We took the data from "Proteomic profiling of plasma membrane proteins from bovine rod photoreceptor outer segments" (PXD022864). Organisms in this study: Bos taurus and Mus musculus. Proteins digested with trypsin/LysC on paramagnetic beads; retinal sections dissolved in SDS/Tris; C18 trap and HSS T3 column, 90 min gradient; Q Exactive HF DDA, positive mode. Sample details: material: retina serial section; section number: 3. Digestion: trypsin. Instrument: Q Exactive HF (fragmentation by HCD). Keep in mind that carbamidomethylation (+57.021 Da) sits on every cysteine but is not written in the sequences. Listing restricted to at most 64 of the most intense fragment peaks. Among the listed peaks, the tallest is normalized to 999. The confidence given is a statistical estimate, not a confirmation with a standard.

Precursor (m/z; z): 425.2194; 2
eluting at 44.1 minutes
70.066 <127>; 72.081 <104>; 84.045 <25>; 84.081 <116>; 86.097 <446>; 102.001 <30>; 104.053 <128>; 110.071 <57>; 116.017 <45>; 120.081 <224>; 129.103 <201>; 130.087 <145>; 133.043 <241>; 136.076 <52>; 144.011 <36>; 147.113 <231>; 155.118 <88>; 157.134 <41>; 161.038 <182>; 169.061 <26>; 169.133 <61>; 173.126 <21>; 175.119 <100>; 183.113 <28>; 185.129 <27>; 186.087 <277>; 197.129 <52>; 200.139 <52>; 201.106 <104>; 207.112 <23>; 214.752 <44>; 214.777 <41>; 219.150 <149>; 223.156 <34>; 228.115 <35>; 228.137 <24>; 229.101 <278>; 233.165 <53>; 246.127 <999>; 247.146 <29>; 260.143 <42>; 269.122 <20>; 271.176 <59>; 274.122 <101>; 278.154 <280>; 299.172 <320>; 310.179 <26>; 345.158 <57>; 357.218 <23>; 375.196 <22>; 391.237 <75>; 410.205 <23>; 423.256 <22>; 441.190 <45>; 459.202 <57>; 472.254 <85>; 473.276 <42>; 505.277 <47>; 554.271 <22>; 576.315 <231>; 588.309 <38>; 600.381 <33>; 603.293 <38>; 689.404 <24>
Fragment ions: {"147.113": "y1", "278.154": "y2", "391.237": "y3", "505.277": "y4", "576.315": "y5", "689.404": "y6", "274.122": "b2", "345.158": "b3", "459.202": "b4", "129.103": "y1-H2O", "130.087": "y1-NH3", "260.143": "y2-H2O", "441.190": "b4-H2O", "554.271": "b5-H2O", "133.043": "a1", "246.127": "a2", "157.134": "int IA-CO", "185.129": "int IA", "186.087": "int AN", "299.172": "int IAN", "84.081": "Imm-K-NH3", "86.097": "Imm-L/I", "104.053": "Imm-M"}
Shortlist:
1. CIANIMK [0.99]
Elemental formula: C35H64N10O10S2
Monoisotopic mass: 848.4248 Da
Precursor error: -0.7 ppm
Share of listed intensity explained: 62%
Backbone bonds with an ion: 6 of 6
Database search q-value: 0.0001
Species: Mus musculus
Residues whose order the peaks leave open: none